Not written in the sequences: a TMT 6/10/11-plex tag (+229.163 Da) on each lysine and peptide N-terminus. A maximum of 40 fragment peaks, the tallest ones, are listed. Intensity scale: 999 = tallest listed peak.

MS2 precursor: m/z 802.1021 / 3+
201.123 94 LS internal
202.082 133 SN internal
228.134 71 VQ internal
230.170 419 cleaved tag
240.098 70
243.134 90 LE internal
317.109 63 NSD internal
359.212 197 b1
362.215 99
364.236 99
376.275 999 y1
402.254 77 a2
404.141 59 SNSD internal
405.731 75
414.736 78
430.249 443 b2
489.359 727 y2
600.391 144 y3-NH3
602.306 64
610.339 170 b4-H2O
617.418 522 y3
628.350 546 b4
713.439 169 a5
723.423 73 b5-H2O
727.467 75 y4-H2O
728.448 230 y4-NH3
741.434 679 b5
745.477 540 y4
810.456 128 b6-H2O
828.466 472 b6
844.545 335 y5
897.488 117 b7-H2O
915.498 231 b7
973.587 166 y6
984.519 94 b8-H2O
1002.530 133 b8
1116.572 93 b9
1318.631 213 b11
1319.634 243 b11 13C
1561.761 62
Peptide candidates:
1. EAPTLSSSNSDLEVQQLK [99%]
PTMs: only the fixed ones | Molecular formula: C97[13C]8H176N24[15N]2O37 | Calculated mass: 2403.2899 Da | Intensity explained: 94% | Backbone bonds with an ion: 15 of 17

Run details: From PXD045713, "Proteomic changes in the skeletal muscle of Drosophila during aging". The sample material stems from Drosophila melanogaster. Experimental condition: run type: fraction series; strain: w1118; material: thorax (skeletal muscle), male; mixed conditions: age 1 week and 8 weeks; fraction: 7. The digestion used trypsin. The mass spectrometer used was Orbitrap Fusion, with HCD as the fragmentation method.